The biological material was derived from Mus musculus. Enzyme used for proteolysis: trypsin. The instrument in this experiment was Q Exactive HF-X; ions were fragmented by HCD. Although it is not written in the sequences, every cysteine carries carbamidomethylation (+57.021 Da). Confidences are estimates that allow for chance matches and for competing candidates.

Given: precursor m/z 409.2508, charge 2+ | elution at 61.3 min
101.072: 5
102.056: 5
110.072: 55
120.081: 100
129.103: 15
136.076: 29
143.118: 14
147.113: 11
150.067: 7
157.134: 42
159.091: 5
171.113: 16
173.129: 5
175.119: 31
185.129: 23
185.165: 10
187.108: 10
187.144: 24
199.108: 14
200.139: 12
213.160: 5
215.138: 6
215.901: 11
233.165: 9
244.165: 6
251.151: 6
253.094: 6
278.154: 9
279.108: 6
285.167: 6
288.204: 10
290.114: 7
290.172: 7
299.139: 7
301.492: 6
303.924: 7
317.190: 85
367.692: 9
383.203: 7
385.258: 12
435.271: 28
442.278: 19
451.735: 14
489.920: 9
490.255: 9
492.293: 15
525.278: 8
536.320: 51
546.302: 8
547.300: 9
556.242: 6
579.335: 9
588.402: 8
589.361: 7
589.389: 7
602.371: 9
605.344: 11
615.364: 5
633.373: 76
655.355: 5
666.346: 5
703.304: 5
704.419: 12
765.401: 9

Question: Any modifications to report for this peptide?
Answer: Nope.

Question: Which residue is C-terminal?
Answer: That is arginine (R).

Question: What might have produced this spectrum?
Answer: IAPTFIR
How sure: 99%

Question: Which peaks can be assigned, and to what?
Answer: 175.119: y1 | 288.204: y2 | 435.271: y3 | 536.320: y4 | 633.373: y5 | 317.190: y5++ | 185.129: b2 | 615.364: y5-H2O | 157.134: a2 | 171.113: int PT-CO | 199.108: int PT | 120.081: F immonium

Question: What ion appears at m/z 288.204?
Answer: mz=288.204; ion=y2; description=the last 2 residues (IR), charge 1+

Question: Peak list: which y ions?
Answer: y1, y2, y3, y4 and y5.

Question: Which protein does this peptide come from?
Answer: Protein adenylyltransferase SelO, mitochondrial (Selenoo, Q9DBC0), residues 248 to 254.

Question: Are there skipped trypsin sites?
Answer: None.